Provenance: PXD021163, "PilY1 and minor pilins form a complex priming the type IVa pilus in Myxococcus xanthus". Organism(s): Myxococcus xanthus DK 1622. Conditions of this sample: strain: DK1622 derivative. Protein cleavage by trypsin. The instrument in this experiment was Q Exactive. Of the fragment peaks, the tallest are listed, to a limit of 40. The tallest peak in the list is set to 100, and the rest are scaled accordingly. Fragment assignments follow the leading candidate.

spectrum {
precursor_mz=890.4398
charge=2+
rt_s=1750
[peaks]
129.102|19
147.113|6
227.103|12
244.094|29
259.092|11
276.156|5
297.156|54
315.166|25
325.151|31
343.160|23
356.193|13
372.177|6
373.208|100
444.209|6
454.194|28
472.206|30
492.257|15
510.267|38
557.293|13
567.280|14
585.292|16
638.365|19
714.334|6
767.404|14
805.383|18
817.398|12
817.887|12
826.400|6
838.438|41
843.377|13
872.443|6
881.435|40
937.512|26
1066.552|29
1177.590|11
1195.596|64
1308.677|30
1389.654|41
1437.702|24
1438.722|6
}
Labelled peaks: 147.113 = y1 +K | 276.156 = y2 +E | 373.208 = y3 +P | 510.267 = y4 +H | 638.365 = y5 +K | 767.404 = y6 +E | 838.438 = y7 +A | 937.512 = y8 +V | 1066.552 = y9 +E | 1195.596 = y10 +E | 1308.677 = y11 +I | 1437.702 = y12 +E | 244.094 = b3 +EGG | 343.160 = b4 +V | 472.206 = b5 +E | 585.292 = b6 +I | 714.334 = b7 +E | 843.377 = b8 +E | 817.398 = b15^2 | 129.102 = y1-H2O | 492.257 = y4-H2O | 1177.590 = y10-H2O | 325.151 = b4-H2O | 454.194 = b5-H2O | 567.280 = b6-H2O | 1389.654 = b13-H2O | 315.166 = a4 | 444.209 = a5 | 557.293 = a6 | 881.435 = precursor-H2O^2 | 227.103 = internal PE | 259.092 = internal EE | 372.177 = internal EIE
Matches:
1. EGGVEIEEVAEKHPEK (99%)
Modifications: none
Theoretical neutral mass: 1778.8687 Da
Error: -2.0 ppm
Explained intensity: 88%
Bond coverage: 13 of 15
Organism: Myxococcus xanthus
Neutral mass: 1778.865 Da
Stretches of unproven order: E1-G3